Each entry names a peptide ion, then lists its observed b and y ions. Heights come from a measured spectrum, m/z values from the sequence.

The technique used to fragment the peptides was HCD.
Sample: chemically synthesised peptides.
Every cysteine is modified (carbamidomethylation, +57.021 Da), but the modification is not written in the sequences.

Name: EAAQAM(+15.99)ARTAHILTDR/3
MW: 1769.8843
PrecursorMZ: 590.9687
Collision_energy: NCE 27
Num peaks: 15
175.119 42 y1
201.087 25 b2
272.124 8 b3
377.714 25 y6²⁺
504.278 50 y4
577.325 25 y10²⁺
577.772 25 b11²⁺
617.362 33 y5
634.314 17 b12²⁺
650.843 33 y11²⁺
686.362 92 y12²⁺
750.391 75 y13²⁺
754.421 25 y6
785.910 100 y14²⁺
821.428 17 y15²⁺

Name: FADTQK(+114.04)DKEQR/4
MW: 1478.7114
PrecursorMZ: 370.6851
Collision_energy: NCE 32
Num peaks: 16
175.119 36 y1
219.113 25 b2
280.661 8 y4²⁺
303.178 100 y2
334.140 14 b3
338.175 13 y5²⁺
432.220 64 y3
435.187 10 b4
459.244 43 y6²⁺
523.273 10 y7²⁺
560.315 64 y4
573.797 23 y8²⁺
631.310 16 y9²⁺
675.342 86 y5
917.480 17 y6
1045.538 5 y7

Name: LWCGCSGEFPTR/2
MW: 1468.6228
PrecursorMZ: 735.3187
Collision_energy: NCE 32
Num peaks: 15
175.119 10 y1
276.167 3 y2
300.171 30 b2
373.219 25 y3
460.201 6 b3
520.288 24 y4
585.737 6 y10²⁺
649.330 4 y5
678.777 3 y11²⁺
706.352 15 y6
793.384 20 y7
953.415 15 y8
1010.436 62 y9
1170.467 100 y10
1356.546 3 y11

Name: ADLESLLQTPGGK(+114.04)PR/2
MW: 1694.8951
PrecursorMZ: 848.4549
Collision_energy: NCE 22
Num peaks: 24
175.119 1 y1
272.172 15 y2
300.155 3 b3
429.198 4 b4
514.310 1 y3
516.230 6 b5
571.331 2 y4
590.844 2 y10²⁺
628.353 3 y5
629.314 22 b6
634.359 7 y11²⁺
698.881 6 y12²⁺
725.405 100 y6
742.398 26 b7
755.423 8 y13²⁺
826.453 62 y7
870.457 20 b8
954.512 57 y8
971.504 35 b9
1067.596 37 y9
1180.680 8 y10
1267.712 9 y11
1396.754 2 y12
1424.738 7 b13

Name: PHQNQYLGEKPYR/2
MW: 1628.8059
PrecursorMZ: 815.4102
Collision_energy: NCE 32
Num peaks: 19
175.119 11 y1
235.119 100 b2
363.178 15 b3
435.235 23 y3
477.220 4 b4
563.330 18 y4
605.279 4 b5
698.354 9 y11²⁺
749.394 22 y6
766.884 49 y12²⁺
768.342 6 b6
862.478 19 y7
881.426 6 b7
1025.542 16 y8
1067.490 6 b9
1153.600 13 y9
1195.585 3 b10
1267.643 37 y10
1395.702 47 y11

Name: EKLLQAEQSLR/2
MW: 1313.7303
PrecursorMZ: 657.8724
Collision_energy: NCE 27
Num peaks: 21
175.119 12 y1
258.145 26 b2
288.203 4 y2
371.229 62 b3
375.235 11 y3
416.220 2 y7²⁺
472.762 2 y8²⁺
484.313 27 b4
503.294 17 y4
529.304 3 y9²⁺
593.351 27 y10²⁺
612.372 9 b5
632.336 32 y5
683.409 6 b6
703.373 85 y6
812.451 4 b7
831.432 100 y7
940.510 3 b8
944.516 90 y8
1057.600 82 y9
1140.626 3 b10

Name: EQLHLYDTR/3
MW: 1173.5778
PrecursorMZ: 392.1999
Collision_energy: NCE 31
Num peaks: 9
175.119 82 y1
276.167 32 y2
391.194 76 y3
402.704 65 y6²⁺
459.246 15 y7²⁺
508.251 6 b4
554.257 100 y4
667.341 88 y5
804.400 9 y6

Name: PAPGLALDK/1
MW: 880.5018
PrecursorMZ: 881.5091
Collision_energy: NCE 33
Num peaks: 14
147.113 2 y1
169.097 5 b2
262.140 6 y2
323.171 7 b4
375.224 8 y3
436.255 10 b5
446.261 16 y4
507.293 16 b6
559.345 5 y5
616.366 6 y6
620.377 8 b7
713.419 100 y7
735.404 9 b8
784.456 11 y8

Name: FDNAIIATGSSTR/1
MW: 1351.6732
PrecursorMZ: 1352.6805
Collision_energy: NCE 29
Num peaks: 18
175.119 9 y1
276.167 3 y2
363.199 2 y3
377.146 1 b3
448.183 9 b4
450.231 2 y4
507.252 3 y5
561.267 9 b5
608.300 2 y6
674.351 4 b6
679.337 5 y7
745.388 3 b7
792.421 3 y8
846.436 3 b8
905.505 2 y9
976.542 3 y10
1090.585 100 y11
1205.612 1 y12

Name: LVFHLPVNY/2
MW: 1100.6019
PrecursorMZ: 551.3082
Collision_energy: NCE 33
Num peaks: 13
182.081 48 y1
213.160 11 b2
296.124 25 y2
305.689 3 b5²⁺
354.216 8 b6²⁺
492.245 11 y4
497.287 51 b4
605.329 3 y5
610.371 100 b5
707.424 12 b6
806.492 24 b7
889.457 5 y7
920.535 10 b8

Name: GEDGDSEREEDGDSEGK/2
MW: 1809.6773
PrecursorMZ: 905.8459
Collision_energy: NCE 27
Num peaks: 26
147.113 6 y1
187.071 1 b2
204.134 39 y2
333.177 6 y3
420.209 48 y4
474.147 6 b5
535.236 2 y5
592.257 68 y6
669.276 54 y12²⁺
707.284 11 y7
726.790 2 y13²⁺
755.300 100 y14²⁺
804.282 6 b15²⁺
812.814 45 y15²⁺
832.793 6 b16²⁺
836.327 5 y8
846.322 2 b8
877.335 2 y16²⁺
975.365 3 b9
1104.408 9 b10
1121.471 5 y10
1219.435 48 b11
1337.545 4 y12
1391.483 28 b13
1478.515 2 b14
1607.558 9 b15

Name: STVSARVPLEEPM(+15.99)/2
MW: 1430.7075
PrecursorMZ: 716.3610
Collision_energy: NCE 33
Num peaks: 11
166.053 22 y1
189.087 2 b2
263.106 100 y2
585.312 1 b11²⁺
602.326 9 b6
701.394 7 b7
731.328 3 y6
911.531 5 b9
1040.573 17 b10
1144.567 3 y10
1169.616 44 b11

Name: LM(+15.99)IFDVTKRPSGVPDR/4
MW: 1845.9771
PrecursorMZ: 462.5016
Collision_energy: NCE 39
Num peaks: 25
175.119 100 y1
194.103 20 y3²⁺
261.127 33 b2
290.146 16 y2
364.190 2 y7²⁺
374.211 6 b3
387.199 66 y3
404.567 2 y11³⁺
442.241 7 y8²⁺
442.909 2 y12³⁺
486.267 3 y4
491.932 4 y13³⁺
506.288 27 y9²⁺
521.279 2 b4
543.289 5 y5
556.812 69 y10²⁺
606.346 69 y11²⁺
609.339 2 b10²⁺
630.321 5 y6
636.306 2 b5
663.860 74 y12²⁺
727.373 50 y7
737.394 81 y13²⁺
793.936 6 y14²⁺
867.454 2 y15²⁺